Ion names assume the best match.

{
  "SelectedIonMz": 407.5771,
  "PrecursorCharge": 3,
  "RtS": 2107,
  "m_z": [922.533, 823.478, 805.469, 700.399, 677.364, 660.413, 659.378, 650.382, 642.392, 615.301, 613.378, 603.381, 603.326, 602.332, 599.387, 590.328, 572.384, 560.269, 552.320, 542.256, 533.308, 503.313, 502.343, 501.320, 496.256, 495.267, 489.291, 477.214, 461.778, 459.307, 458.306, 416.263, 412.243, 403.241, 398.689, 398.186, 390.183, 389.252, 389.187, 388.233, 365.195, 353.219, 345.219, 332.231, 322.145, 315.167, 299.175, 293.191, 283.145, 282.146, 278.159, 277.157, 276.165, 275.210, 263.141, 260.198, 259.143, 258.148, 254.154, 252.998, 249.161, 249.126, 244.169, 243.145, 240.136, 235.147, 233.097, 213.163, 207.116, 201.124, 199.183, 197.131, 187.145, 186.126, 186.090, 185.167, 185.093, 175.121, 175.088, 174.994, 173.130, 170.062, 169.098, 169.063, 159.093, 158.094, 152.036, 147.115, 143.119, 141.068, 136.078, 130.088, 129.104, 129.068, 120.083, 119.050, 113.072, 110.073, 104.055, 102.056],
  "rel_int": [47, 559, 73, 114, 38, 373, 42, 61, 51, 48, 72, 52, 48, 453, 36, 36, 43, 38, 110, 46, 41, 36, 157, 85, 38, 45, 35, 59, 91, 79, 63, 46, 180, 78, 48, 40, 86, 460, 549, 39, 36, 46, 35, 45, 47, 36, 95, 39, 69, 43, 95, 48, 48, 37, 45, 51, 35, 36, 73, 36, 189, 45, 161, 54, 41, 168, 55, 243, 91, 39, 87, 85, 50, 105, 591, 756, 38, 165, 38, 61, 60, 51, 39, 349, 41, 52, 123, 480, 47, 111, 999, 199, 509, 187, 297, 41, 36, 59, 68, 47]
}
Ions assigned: 147.12 y1 +K; 275.21 y2 +K; 332.23 y3 +G; 389.25 y4 +G; 502.34 y5 +L; 660.41 y7 +GT; 823.48 y8 +Y; 412.24 y8++; 461.78 y9++ +V; 186.09 b2 +GQ; 299.18 b3 +L; 129.10 y1-H2O; 130.09 y1-NH3; 293.19 y6-H2O++; 805.47 y8-H2O; 403.24 y8-H2O++; 169.06 b2-NH3; 282.15 b3-NH3; 158.09 a2; 322.15 internal-YGT; 136.08 imm(Y)
Proposed sequence: GQLVYGTLGGKK (0.99)
Elemental formula: C55H93N15O16
Error: +13.9 ppm
Intensity explained: 44%
Bond coverage: 9 of 11
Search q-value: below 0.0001
Measured neutral mass: 1219.709 Da
Residues the ladder does not order: G1-Q2, G6-T7

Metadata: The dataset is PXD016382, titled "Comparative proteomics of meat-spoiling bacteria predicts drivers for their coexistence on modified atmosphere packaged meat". Peptides were produced with trypsin as the protease. The spectra come from Q Exactive HF-X, and fragmentation was by HCD.